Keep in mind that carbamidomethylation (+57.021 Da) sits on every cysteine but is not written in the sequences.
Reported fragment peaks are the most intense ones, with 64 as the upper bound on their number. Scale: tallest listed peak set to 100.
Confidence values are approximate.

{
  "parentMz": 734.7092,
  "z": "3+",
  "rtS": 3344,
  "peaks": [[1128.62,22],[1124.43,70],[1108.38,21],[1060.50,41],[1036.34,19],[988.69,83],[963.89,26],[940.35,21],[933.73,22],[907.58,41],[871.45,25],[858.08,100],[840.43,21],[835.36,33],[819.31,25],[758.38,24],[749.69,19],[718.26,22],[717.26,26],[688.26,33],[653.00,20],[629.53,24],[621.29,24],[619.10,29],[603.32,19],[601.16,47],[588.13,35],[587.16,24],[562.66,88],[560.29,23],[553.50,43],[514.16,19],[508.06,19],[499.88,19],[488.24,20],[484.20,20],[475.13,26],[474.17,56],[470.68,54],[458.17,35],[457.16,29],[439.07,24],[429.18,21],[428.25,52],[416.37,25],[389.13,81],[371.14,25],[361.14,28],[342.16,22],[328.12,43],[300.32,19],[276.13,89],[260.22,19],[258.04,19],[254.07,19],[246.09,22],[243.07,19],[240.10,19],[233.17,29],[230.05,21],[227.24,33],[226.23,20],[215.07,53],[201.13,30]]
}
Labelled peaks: [(258.04, "b2-H2O or y4^2"), (276.13, "b2"), (361.14, "a3"), (371.14, "b3-H2O or y9-H2O^3"), (389.13, "b3"), (416.37, "y3"), (488.24, "b4"), (621.29, "y10^2"), (629.53, "y5"), (758.38, "y6"), (835.36, "b14-H2O^2"), (858.08, "y14^2"), (871.45, "y7"), (907.58, "y15^2"), (963.89, "y16^2"), (1128.62, "y9")]
Assignment: CDLVSEQELEQLENVLRK (prob. 99%)
Mods: only the fixed ones
Theoretical neutral mass: 2201.0998 Da
Share of listed intensity explained: 29%
Cleavages seen: 9 of 17
Protein match: Zinc chaperone YciC (yciC, P94400)
Organism: Bacillus subtilis
Observed mass: 2201.106 Da
Order taken from the database: C1-D2, S5-E8, E10-Q11, N14-V15, L16-K18

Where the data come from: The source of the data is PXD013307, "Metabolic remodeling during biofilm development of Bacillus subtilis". The biological material was derived from Bacillus subtilis subsp. subtilis NCIB 3610 = ATCC 6051 = DSM 10. Digestion was done with trypsin. Fragmentation type: HCD. Fragment m/z values are accurate only to about 0.5.